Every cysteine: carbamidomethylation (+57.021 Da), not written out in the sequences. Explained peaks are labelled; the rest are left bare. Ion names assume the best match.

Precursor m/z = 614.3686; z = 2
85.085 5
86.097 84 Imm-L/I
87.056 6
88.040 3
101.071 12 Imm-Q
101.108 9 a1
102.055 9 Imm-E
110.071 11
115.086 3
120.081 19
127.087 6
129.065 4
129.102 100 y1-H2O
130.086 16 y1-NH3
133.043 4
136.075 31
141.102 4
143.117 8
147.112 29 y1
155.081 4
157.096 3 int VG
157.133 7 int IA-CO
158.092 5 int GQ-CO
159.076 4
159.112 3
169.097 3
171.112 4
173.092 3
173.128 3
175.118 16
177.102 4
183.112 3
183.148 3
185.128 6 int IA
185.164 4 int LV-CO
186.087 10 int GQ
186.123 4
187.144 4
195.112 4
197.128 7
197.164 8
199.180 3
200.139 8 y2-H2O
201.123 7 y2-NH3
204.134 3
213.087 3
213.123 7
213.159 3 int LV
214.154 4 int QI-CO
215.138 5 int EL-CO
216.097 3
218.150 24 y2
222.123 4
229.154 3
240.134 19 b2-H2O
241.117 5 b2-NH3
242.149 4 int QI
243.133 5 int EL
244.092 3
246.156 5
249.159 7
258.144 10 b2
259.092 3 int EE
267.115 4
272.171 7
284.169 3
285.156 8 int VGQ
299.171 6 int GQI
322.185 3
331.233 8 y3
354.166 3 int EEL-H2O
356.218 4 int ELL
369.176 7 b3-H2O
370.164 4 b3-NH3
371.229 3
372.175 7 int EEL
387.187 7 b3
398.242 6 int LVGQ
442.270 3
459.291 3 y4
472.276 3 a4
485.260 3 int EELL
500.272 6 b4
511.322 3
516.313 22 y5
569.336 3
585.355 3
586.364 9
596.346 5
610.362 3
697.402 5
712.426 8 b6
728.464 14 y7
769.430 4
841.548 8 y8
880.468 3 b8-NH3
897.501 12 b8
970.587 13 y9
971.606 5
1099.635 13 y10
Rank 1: KEELLVGQIAK
Match confidence: high, 99%
Formula: C55H98N14O17
Calculated monoisotopic mass: 1226.7234 Da
Intensity explained: 66%
Bond coverage: 9 of 10
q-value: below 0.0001
From protein: Chaperone protein dnaK (dnaK, A0T0H7)
Organism: Phaeodactylum tricornutum
Observed mass: 1226.723 Da

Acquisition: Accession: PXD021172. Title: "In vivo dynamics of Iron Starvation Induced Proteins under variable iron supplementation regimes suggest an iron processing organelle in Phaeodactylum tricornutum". Sample: Phaeodactylum tricornutum. Conditions of this sample: material: cells. Digestion: trypsin. Instrument: Q Exactive Plus.